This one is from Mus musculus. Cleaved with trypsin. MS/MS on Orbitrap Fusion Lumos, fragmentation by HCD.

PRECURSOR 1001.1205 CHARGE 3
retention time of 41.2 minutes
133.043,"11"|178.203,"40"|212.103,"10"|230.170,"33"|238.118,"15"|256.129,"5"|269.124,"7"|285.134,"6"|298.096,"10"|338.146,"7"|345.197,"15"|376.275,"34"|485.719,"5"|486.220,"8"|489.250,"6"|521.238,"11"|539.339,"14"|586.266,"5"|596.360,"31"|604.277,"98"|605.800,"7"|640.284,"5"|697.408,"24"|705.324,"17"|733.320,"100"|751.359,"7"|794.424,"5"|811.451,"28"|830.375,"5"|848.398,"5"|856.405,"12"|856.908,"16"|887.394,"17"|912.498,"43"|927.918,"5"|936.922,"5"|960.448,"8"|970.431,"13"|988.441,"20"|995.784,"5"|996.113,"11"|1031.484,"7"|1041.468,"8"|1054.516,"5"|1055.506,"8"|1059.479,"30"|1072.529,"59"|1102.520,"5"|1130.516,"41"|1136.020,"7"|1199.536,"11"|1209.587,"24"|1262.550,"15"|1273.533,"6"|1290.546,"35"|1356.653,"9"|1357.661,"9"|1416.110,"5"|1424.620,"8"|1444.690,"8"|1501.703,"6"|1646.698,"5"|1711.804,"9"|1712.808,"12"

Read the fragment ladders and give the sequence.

With m/z 1001.1205 and charge 3+, the precursor has a neutral mass of 3000.340 Da.

y ladder, starting at 19.018 for water plus a proton, read from the C-terminus:
y1 376.275: +357.257 = K(+229.16)
y2 539.339: +163.064 = Y
y3 596.360: +57.021 = G
y4 697.408: +101.048 = T
y5 811.451: +114.043 = N
y6 912.498: +101.047 = T
y7 1072.529: +160.031 = C(+57.02)
y8 1209.587: +137.058 = H
y9 1356.653: +147.066 = F
y? 1711.804: +355.151 = an unassigned stretch
The last y ion falls 1289.54 short of MH+, which corresponds to an unassigned stretch

In the b series, reading runs from the N-terminus and begins at a proton (1.007):
b1 345.197: +344.190 = D with the terminal +229.16
b3 489.250: +144.053 = a gap that could be G + S
b4 604.277: +115.027 = D
b5 733.320: +129.043 = E
b6 830.375: +97.055 = P
b7 887.394: +57.019 = G
b8 988.441: +101.047 = T
b9 1059.479: +71.038 = A
b10 1130.516: +71.037 = A
b11 1290.546: +160.030 = C(+57.02)

So far the sequence reads (+229.16)-D[144.053]DEPGTAAC(+57.02)[355.151]FHC(+57.02)TNTGYK(+229.16), with masses in place of the unread parts.

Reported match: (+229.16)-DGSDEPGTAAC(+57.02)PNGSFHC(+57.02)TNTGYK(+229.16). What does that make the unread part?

Gap 144.053 -> GS (144.053)
Gap 355.151 -> PNGS (355.149)
The peptide's calculated mass is 3000.338 Da.

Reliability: confident, 99%
What each peak is: immonium C(cam) 133.043 | PN internal 212.103 | intact tag 230.170 | PGT-H2O internal 238.118 | PGT internal 256.129 | PNG internal 269.124 | FH internal 285.134 | HC(+57.02) internal 298.096 | b1 345.197 | y1 376.275 | b3 489.250 | y2 539.339 | b4-H2O 586.266 | y3 596.360 | b4 604.277 | PNGSFH internal 640.284 | y4 697.408 | a5 705.324 | b5 733.320 | y5-NH3 794.424 | y5 811.451 | b6 830.375 | y13 2+ 856.405 | y13 2+ isotope 856.908 | b7 887.394 | y6 912.498 | a8 960.448 | b8-H2O 970.431 | b8 988.441 | a9 1031.484 | b9-H2O 1041.468 | y7-H2O 1054.516 | y7-NH3 1055.506 | b9 1059.479 | y7 1072.529 | a10 1102.520 | b10 1130.516 | y20 2+ 1199.536 | y8 1209.587 | a11 1262.550 | b11 1290.546 | y9 1356.653 | y9 isotope 1357.661 | y13 1711.804 | y13 isotope 1712.808